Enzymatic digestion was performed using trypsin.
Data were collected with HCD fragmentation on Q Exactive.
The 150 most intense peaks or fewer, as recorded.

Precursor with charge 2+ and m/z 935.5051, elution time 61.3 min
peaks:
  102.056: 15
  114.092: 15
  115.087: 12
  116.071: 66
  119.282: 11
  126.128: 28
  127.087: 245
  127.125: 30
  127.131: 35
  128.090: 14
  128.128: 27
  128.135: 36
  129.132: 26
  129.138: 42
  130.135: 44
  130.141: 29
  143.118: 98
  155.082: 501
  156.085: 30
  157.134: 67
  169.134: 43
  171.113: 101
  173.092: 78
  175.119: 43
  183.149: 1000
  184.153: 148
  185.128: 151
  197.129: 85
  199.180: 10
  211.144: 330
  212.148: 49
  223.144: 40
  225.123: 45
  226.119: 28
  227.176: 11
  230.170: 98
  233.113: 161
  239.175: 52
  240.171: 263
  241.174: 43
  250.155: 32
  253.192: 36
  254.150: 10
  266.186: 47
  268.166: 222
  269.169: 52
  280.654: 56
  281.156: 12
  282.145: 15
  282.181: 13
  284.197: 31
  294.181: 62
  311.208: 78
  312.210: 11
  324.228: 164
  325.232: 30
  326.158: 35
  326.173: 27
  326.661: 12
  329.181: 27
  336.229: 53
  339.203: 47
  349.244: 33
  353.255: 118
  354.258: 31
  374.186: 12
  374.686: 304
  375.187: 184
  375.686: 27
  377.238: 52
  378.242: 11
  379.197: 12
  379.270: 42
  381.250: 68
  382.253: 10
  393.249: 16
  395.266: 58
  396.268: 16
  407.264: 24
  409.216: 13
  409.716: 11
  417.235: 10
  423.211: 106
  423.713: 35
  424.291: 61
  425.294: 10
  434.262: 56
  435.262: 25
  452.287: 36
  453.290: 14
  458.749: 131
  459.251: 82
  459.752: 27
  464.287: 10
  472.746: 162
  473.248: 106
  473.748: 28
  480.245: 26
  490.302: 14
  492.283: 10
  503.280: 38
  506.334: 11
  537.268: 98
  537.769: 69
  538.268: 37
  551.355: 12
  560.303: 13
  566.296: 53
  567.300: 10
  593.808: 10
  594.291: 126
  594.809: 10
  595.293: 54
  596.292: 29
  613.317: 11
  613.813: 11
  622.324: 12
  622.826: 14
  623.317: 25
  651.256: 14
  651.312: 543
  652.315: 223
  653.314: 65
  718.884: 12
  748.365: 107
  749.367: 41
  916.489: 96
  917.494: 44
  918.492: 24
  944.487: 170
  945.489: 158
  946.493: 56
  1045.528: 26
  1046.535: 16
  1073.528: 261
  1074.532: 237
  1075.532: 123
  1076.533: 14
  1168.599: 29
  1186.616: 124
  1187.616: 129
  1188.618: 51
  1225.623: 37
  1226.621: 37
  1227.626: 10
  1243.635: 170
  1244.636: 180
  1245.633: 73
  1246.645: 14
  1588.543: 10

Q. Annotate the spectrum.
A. 233.11 = y(2), 417.24 = y(4), 377.24 = b(1), 434.26 = b(2), 594.29 = b(3), 651.31 = b(4), 748.37 = b(5), 944.49 = b(7), 1073.53 = b(8), 1186.62 = b(9), 1243.64 = b(10), 1168.60 = b(9)-H2O, 1225.62 = b(10)-H2O, 349.24 = a(1), 566.30 = a(3), 623.32 = a(4), 916.49 = a(7), 1045.53 = a(8), 268.17 = int(IGP), 284.20 = int(LAV), 294.18 = int(PPV), 324.23 = int(PIL), 326.17 = int(PVE), 381.25 = int(IGPI), 395.27 = int(PILA), 102.06 = immonium E, 230.17 = cleaved tag, 126.13 = reporter ion, 127.13 = reporter ion, 127.13 = reporter ion, 128.13 = reporter ion, 128.14 = reporter ion, 129.13 = reporter ion, 129.14 = reporter ion, 130.14 = reporter ion, 130.14 = reporter ion, 269.17 = int(IGP) iso1, 325.23 = int(PIL) iso1, 378.24 = b(1) iso1, 382.25 = int(IGPI) iso1, 396.27 = int(PILA) iso1, 435.26 = b(2) iso1, 567.30 = a(3) iso1, 595.29 = b(3) iso1, 596.29 = b(3) iso2, 652.32 = b(4) iso1, 653.31 = b(4) iso2, 749.37 = b(5) iso1, 917.49 = a(7) iso1, 918.49 = a(7) iso2, 945.49 = b(7) iso1, 946.49 = b(7) iso2, 1046.54 = a(8) iso1, 1074.53 = b(8) iso1, 1075.53 = b(8) iso2, 1076.53 = b(8) iso3, 1187.62 = b(9) iso1, 1188.62 = b(9) iso2, 1226.62 = b(10)-H2O iso1, 1227.63 = b(10)-H2O iso2, 1244.64 = b(10) iso1, 1245.63 = b(10) iso2, 1246.65 = b(10) iso3

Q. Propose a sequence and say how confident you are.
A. (tmt)-FGC(cam)GPPVEIGPILAVD
Reliability: high

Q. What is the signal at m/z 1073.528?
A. What appears at m/z 1073.528 is b(8), namely the first 8 residues (FGCGPPVE), charge 1+.

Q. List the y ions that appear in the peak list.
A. y2 and y4.

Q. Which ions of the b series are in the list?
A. b1, b2, b3, b4, b5, b7, b8, b9 and b10.

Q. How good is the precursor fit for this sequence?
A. Error in ppm: +2.5 (calculated m/z 935.5027).